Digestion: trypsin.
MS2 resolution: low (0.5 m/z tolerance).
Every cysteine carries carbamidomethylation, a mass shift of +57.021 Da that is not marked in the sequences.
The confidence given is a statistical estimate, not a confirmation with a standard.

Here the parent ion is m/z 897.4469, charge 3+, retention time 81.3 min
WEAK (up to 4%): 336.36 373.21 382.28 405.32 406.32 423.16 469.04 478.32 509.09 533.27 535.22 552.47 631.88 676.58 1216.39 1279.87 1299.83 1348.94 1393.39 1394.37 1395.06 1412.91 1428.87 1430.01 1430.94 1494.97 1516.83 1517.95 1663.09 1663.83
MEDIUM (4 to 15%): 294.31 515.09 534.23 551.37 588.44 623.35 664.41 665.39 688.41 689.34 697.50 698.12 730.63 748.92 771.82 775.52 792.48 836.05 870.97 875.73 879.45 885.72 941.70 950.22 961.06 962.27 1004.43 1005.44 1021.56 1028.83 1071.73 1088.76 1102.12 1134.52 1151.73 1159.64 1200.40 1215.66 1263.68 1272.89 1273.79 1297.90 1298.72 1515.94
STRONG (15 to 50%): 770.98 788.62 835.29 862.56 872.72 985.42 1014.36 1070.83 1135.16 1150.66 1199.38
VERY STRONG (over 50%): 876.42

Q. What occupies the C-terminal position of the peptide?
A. Lysine, symbol K.

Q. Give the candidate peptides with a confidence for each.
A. KRIEGGSSNVFSMFEQTQIQEFK [99%]

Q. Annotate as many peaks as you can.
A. 294.31 = y2, 405.32 = y3-H2O, 423.16 = y3, 515.09 = b10^2, 551.37 = y4, 552.47 = y4 M+1, 588.44 = b11^2, 631.88 = b12^2, 664.41 = y5, 697.50 = b13^2, 770.98 = b14^2, 775.52 = y6-NH3, 792.48 = y6, 835.29 = b15^2, 872.72 = y14-H2O^2, 875.73 = y7-H2O, 876.42 = y7-NH3, 950.22 = b17^2, 1014.36 = b18^2, 1021.56 = y8, 1028.83 = b10, 1070.83 = b19^2, 1134.52 = b20^2, 1150.66 = y9, 1151.73 = y9 M+1, 1199.38 = b21^2, 1272.89 = b22^2 or y22-H2O^2, 1279.87 = y10-H2O, 1297.90 = y10, 1298.72 = y10 M+1, 1428.87 = y11, 1430.01 = y11 M+1, 1515.94 = y12, 1516.83 = y12 M+1

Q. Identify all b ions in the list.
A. b10, b11, b12, b13, b14, b15, b17, b18, b19, b20 and b21.